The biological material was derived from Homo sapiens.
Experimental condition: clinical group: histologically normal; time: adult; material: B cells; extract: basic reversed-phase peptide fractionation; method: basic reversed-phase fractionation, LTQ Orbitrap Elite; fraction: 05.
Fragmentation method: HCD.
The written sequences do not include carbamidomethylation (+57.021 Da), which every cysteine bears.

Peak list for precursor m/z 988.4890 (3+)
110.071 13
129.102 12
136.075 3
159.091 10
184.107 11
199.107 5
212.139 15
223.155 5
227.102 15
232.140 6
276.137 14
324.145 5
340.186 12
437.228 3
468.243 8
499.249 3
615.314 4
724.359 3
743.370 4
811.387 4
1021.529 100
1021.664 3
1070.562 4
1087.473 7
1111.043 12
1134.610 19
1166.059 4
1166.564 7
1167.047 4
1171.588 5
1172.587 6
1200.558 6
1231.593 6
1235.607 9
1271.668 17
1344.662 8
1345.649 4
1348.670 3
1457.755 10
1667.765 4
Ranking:
1) M(ox)KPEIQPSDTSYLWHIPLSYVTEGR, probability 0.90
Mods: oxidation on M1
Elemental formula: C134H203N33O41S
Monoisotopic mass: 2962.4535 Da
Precursor error: -2.8 ppm
Intensity explained: 77%
Bond coverage: 10 of 24
Taxon: Homo sapiens
Fragment assignments: 232.14 is y2+; 724.36 is y6+; 811.39 is y7+; 1021.53 is y9+; 1134.61 is y10+; 1271.67 is y11+; 1457.76 is y12+; 1111.04 is y19++; 1344.66 is y23++; 276.14 is b2+; 615.31 is b5+; 743.37 is b6+; 1166.06 is y20-H2O++; 1166.56 is y20-NH3++; 212.14 is b2-CH4SO+; 199.11 is internal PE-CO; 227.10 is internal PE; 324.15 is internal WH; 340.19 is internal PEI; 437.23 is internal LWH; 468.24 is internal PEIQ; 110.07 is imm H; 136.08 is imm Y; 159.09 is imm W